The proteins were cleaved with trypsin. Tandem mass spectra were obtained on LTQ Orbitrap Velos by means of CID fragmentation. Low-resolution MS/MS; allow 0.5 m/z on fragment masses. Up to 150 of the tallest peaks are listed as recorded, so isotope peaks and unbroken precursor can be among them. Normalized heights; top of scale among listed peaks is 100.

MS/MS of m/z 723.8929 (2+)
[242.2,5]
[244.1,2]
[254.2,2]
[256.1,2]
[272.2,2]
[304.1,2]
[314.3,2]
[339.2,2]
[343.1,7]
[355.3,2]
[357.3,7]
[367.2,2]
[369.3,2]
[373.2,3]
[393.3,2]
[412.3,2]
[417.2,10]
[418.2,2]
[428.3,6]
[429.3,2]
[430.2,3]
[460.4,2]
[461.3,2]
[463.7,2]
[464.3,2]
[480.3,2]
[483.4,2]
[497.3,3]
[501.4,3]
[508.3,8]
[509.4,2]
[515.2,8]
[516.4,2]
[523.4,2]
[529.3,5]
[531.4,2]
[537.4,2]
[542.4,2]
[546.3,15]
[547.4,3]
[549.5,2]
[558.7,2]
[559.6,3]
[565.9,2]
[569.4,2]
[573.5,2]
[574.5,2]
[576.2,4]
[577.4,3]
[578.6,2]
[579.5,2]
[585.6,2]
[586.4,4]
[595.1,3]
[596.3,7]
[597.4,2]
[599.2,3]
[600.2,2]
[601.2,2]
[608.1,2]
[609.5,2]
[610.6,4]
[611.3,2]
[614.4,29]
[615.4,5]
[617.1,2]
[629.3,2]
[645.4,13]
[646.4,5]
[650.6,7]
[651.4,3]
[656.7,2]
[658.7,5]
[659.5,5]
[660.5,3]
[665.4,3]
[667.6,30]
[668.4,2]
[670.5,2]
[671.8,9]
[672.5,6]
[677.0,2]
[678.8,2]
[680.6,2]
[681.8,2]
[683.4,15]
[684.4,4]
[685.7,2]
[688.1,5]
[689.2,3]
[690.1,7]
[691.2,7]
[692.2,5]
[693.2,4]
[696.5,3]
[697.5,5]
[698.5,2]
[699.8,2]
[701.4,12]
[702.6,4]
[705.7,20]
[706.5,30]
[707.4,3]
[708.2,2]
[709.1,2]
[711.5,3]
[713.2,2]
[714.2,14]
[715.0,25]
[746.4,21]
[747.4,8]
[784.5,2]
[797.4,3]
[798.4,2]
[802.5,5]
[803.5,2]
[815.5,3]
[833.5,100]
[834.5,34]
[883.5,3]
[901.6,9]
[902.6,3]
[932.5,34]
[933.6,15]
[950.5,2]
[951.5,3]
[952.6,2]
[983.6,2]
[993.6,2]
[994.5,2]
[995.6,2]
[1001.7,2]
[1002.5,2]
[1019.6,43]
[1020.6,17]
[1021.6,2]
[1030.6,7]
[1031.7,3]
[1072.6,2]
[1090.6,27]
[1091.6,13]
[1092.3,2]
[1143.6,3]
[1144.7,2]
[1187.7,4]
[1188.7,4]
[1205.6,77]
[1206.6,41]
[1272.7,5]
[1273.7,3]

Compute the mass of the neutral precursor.
With 1.00728 as the proton mass, (m/z − 1.00728) × 2 = 1445.771 Da.

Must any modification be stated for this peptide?
No reportable modification.

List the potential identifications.
LKDASVSTVEIER
How sure: confident

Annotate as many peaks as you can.
* 833.5 = y7
* 1205.6 = y11
* 1019.6 = y9
* 1206.6 = y11 13C
* 834.5 = y7 13C
* 932.5 = y8
* 667.6 = y12^2+
* 614.4 = b6
* 1090.6 = y10
* 715.0 = p-H2O^2+
* 746.4 = y6
* 1020.6 = y9 13C
* 683.4 = b7-H2O
* 933.6 = y8 13C
* 546.3 = y4
* 645.4 = y5
* 1091.6 = y10 13C
* 701.4 = b7
* 417.2 = y3 or y7^2+
* 901.6 = b9
* 515.2 = b5
* 747.4 = y6 13C
* 1030.6 = b10
* 357.3 = b3
* 596.3 = b6-H2O
* 428.3 = b4
* 615.4 = b6 13C
* 242.2 = b2
* 802.5 = b8
* 646.4 = y5 13C
* 529.3 = y4-NH3
* 1272.7 = b12
* 702.6 = b7 13C
* 586.4 = a6
* 815.5 = y7-H2O
* 547.4 = y4 13C
* 497.3 = b5-H2O
* 1143.6 = b11
* 902.6 = b9 13C
* 1273.7 = b12 13C
* 883.5 = b9-H2O
* 1031.7 = b10 13C
* 304.1 = y2
* 803.5 = b8 13C
* 429.3 = b4 13C
* 516.4 = b5 13C
* 1144.7 = b11 13C

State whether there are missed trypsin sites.
1, C-terminal to K2.

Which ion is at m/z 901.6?
mz=901.6; ion=b9; description=the first 9 residues (LKDASVSTV), charge 1+

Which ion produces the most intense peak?
For m/z 833.5, the assignment is y7: the last 7 residues (STVEIER), charge 1+.